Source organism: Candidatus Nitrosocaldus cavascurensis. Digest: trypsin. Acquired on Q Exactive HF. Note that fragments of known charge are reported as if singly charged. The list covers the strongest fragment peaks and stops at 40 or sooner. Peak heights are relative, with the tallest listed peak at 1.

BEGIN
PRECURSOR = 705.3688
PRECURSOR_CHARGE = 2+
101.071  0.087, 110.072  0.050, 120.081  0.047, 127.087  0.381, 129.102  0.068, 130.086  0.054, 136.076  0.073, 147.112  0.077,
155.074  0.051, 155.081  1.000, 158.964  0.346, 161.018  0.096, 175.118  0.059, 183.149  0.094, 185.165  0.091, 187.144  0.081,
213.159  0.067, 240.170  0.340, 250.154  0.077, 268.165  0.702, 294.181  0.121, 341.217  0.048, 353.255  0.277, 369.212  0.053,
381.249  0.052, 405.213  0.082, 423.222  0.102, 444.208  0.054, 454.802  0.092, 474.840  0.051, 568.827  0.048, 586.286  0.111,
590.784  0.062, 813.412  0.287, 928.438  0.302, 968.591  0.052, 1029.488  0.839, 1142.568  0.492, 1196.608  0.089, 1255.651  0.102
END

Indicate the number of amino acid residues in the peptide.
It has 13 residues.

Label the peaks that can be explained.
147.112  y1
294.181  y2
423.222  y3
586.286  y4
813.412  y7
928.438  y8
1029.488  y9
1142.568  y10
1255.651  y11
155.081  b2
268.165  b3
381.249  b4
129.102  y1-H2O
130.086  y1-NH3
405.213  y3-H2O
250.154  b3-H2O
127.087  a2
240.170  a3
353.255  a4
120.081  imm F
136.076  imm Y

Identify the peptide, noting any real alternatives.
1. GPIITDGGLYEFK (prob. 99%)

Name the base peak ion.
The peak at m/z 155.081 is the ion b2, which here means the first 2 residues (GP), charge 1+.

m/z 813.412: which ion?
m/z 813.412: y7, the last 7 residues (GGLYEFK), charge 1+.

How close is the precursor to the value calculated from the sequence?
Theoretical m/z = 705.3692, thus error = -0.6 ppm.

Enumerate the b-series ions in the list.
b2, b3 and b4.